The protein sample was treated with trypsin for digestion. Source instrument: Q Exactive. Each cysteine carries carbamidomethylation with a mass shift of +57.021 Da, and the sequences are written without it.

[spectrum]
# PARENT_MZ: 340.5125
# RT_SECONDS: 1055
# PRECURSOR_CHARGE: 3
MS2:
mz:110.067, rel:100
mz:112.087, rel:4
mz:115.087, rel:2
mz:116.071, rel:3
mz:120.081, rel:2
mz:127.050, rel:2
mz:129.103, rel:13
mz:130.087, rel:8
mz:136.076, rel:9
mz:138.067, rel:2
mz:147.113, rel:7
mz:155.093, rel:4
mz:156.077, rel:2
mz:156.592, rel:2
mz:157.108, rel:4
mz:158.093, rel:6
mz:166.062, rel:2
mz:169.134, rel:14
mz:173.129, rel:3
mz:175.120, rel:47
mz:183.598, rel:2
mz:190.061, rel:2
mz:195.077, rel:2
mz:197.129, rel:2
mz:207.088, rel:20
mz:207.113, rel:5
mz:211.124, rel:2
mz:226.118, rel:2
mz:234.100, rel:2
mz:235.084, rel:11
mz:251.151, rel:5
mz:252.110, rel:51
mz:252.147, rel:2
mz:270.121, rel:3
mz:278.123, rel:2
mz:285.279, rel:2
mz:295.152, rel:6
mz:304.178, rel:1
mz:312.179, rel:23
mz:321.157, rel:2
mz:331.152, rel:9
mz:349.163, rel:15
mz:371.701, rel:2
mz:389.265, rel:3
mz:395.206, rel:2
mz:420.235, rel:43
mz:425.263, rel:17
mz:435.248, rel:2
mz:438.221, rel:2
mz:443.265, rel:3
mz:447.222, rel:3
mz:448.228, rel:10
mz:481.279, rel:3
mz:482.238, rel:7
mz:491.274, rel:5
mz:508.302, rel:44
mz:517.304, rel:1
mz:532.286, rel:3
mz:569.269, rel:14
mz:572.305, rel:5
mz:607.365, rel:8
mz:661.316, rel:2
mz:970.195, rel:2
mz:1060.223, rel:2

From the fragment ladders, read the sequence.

The 3+ precursor at m/z 340.5125 corresponds to a neutral mass of 1018.516 Da.

y series, read from the C-terminus, beginning at water plus a proton (19.018):
y1 175.120: +156.102 = R
y2 312.179: +137.059 = H
y3 425.263: +113.084 = L/I
y4 572.305: +147.042 = M(+15.99)
Gap from the last y ion to MH+: 447.22 = a stretch of undetermined residues

The b-ion series, read from the N-terminus, with a start of 1.007 (one proton):
b2 252.110: +251.103 = possibly H + N
b3 349.163: +97.053 = P
b4 448.228: +99.065 = V

Combined: (251.103 Da)PVM[Oxidation]LHR. These steps give only the mass of each gap. L stands for leucine or isoleucine, which have the same mass.

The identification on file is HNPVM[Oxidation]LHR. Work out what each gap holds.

251.103 = HN (calculated 251.102)
Whole peptide: calculated 1018.513 Da, measured 1018.516.

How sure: confident
Annotation: b2 252.11, y1 175.12, y4-64 508.30, a4 420.24, y2 312.18, y3 425.26, b3 349.16, b2-17 235.08, b4 448.23, b3-18 331.15, y5-64 607.37, y2-17 295.15, y1-17 158.09, y4 572.31, R-17 immonium 112.09, y1-18 157.11, y2^2+ 156.59, b2-18 234.10